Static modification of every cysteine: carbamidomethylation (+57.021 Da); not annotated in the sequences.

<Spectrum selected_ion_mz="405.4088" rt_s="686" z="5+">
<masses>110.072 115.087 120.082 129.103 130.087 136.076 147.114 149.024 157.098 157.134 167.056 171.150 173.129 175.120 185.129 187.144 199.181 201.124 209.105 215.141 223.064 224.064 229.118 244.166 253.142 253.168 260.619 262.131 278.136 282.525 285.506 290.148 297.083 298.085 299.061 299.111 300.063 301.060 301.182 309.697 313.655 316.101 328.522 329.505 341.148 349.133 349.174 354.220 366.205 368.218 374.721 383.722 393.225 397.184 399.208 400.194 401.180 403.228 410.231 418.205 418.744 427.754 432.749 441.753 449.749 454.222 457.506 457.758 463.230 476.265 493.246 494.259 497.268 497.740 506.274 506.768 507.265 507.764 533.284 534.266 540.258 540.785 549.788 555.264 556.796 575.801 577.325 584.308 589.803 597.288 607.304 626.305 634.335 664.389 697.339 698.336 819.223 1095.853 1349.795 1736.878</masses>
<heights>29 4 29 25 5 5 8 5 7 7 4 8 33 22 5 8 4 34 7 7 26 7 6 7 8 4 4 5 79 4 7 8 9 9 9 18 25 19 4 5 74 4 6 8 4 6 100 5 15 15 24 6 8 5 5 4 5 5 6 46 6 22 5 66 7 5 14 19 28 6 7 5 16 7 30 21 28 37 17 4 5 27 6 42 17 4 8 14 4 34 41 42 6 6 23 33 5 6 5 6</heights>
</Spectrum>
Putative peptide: LRKHEAFESDLAAHQDR - 0.50; alternatively IRKHEAFESDLAAHQDR - 0.50
The sequence fits with Ile and with Leu.
Observed mass: 2022.008 Da
Assigned peaks (top candidate):
| m/z | ion |
|---|---|
| 349.17 | y6++ |
| 278.14 | y4++ |
| 313.66 | y5++ |
| 441.75 | b7++ |
| 418.21 | y3 |
| 555.26 | y4 |
| 626.31 | y5 |
| 607.30 | b10++ |
| 201.12 | DL-CO internal |
| 506.27 | b8++ |
| 110.07 | immonium H |
| 120.08 | immonium F |
| 463.23 | y8++ |
| 540.79 | b9-H2O++ |
| 697.34 | y6 |
| 175.12 | y1 |
| 497.27 | b8-H2O++ |
| 368.22 | b6++ |
| 290.15 | y2 |
| 393.23 | LAAH internal |
| 497.74 | y9-H2O++ |
| 157.13 | LA-CO internal |
| 209.11 | AH internal |
| 664.39 | b5 |
| 549.79 | b9++ |
| 229.12 | DL internal |
| 454.22 | y8-H2O++ |
| 185.13 | LA internal |
| 432.75 | b7-H2O++ |
| 401.18 | y3-NH3 |
| 400.19 | y3-H2O |
| 253.17 | b2-NH3 |

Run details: Sample: Homo sapiens. Precursor fragmentation: HCD.